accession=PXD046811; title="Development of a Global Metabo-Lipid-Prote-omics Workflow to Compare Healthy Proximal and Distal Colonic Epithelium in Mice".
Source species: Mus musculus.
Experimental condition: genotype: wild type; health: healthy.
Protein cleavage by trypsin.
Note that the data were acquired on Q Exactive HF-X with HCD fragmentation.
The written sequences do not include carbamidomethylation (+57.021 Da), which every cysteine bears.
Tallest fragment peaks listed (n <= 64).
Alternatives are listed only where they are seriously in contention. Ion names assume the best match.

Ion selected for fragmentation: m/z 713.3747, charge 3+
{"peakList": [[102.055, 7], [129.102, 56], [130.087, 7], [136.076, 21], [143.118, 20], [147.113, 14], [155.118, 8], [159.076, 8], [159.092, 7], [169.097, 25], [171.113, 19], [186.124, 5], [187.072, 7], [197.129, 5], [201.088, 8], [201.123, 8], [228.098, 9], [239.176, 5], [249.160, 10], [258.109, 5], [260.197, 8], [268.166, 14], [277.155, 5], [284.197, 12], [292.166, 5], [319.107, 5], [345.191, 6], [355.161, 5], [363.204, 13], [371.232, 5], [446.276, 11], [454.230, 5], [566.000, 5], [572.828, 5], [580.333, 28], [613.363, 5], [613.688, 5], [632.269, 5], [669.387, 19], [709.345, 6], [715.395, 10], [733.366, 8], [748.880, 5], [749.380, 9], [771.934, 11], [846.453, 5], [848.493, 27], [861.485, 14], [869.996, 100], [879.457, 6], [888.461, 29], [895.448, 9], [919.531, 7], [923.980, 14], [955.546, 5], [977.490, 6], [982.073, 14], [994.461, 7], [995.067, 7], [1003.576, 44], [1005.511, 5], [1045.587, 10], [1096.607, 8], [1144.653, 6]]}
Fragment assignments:
147.113	y1+ +K
260.197	y2+ +L
446.276	y3+ +W
1045.587	y8+
1144.653	y9+ +V
572.828	y9++
888.461	y15++
923.980	y16++ +A
1005.511	y17++ +Y
292.166	b2+ +KY
363.204	b3+ +A
994.461	b9+
129.102	y1-H2O+
130.087	y1-NH3+
879.457	y15-H2O++
345.191	b3-H2O+
632.269	internal-PGYNAE
102.055	immonium E
136.076	immonium Y
159.092	immonium W
Proposed peptides:
  KYAPGYNAEVGDKWIWLK [fairly confident]
Mods: none | Molecular formula: C103H148N24O26 | Error: +1.2 ppm | Bond coverage: 8 of 17 | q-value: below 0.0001 | From protein: NADH dehydrogenase [ubiquinone] 1 alpha subcomplex subunit 10, mitochondrial (Ndufa10, Q99LC3) | Residues: 338-355 | Species: Mus musculus | Measured neutral mass: 2137.102 Da
Probable co-eluting peptide: SCAMMLGCVIER (2+, m/z 713.82): b3+ 319.107, y6+ 733.366, y7+ 846.453, y8+ 977.490